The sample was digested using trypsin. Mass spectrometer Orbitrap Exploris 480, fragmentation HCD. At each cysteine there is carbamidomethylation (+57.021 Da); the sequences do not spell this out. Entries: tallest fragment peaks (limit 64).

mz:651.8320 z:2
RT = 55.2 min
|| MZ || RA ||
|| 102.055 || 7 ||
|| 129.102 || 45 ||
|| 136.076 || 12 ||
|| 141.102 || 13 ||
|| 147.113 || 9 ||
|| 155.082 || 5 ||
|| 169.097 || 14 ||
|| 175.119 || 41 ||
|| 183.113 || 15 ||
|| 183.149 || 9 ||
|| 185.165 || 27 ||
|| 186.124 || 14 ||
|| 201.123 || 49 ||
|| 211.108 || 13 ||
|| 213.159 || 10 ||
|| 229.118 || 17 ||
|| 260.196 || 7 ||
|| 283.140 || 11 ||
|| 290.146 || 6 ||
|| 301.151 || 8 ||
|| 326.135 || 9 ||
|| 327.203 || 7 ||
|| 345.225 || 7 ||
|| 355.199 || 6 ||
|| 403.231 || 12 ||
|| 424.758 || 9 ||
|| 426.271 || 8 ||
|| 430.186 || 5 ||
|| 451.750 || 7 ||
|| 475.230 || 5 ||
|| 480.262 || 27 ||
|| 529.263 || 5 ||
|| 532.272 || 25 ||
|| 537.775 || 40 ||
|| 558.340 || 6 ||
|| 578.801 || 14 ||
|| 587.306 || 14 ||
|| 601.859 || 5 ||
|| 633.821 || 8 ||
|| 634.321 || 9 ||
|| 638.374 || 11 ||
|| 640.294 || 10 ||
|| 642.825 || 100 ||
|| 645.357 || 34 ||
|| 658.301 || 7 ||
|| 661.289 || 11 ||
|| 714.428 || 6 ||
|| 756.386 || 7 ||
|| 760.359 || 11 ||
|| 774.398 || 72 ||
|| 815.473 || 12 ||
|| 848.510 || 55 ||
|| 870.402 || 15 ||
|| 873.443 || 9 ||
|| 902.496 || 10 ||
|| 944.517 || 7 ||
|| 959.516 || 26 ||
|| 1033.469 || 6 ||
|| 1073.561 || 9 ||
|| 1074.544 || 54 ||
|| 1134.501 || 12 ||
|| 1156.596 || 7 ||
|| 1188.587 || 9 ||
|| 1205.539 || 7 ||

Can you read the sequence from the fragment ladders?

The neutral mass of the precursor (m/z 651.8320, 2+) is 1301.649 Da.

y series, reading in from the C-terminus, initial value water plus a proton (19.018):
y1 175.119: +156.101 = R
y2 290.146: +115.027 = D
y3 403.231: +113.085 = L/I
y4 532.272: +129.041 = E
y5 645.357: +113.085 = L/I
y6 774.398: +129.041 = E
y7 902.496: +128.098 = K
y8 959.516: +57.020 = G
y9 1074.544: +115.028 = D
Spacing between the final y ion and MH+: 228.11 = a gap consistent with D + L/I, or E + V, or M + P

b series (read from the N-terminus; start 1.007, a proton):
b2 229.118: +228.111 = a gap consistent with D + L/I, or E + V, or M + P
b ion 529.263: +300.145 = a gap, not read here
b ion 658.301: +129.038 = E

Partial sequence: [gap 228.111]DGKELELDR. L is written for L/I.

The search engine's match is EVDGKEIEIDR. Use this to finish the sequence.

228.111 Da is EV, whose residues add up to 228.111.
The whole peptide comes to 1301.646 Da, against 1301.649 measured.

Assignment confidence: very high
Marked peaks: [(642.825, "precursor-H2O^2"), (774.398, "y6"), (1074.544, "y9"), (201.123, "a2"), (175.119, "y1"), (537.775, "y9^2"), (645.357, "y5"), (480.262, "y8^2"), (959.516, "y8"), (532.272, "y4"), (229.118, "b2"), (578.801, "y10-NH3^2"), (186.124, "int GK"), (587.306, "y10^2"), (211.108, "b2-H2O"), (403.231, "y3"), (640.294, "b6-H2O"), (902.496, "y7"), (326.135, "b3-H2O"), (301.151, "int DGK"), (451.750, "y7^2"), (658.301, "b6"), (102.055, "a1"), (756.386, "y6-H2O"), (290.146, "y2"), (529.263, "b5")]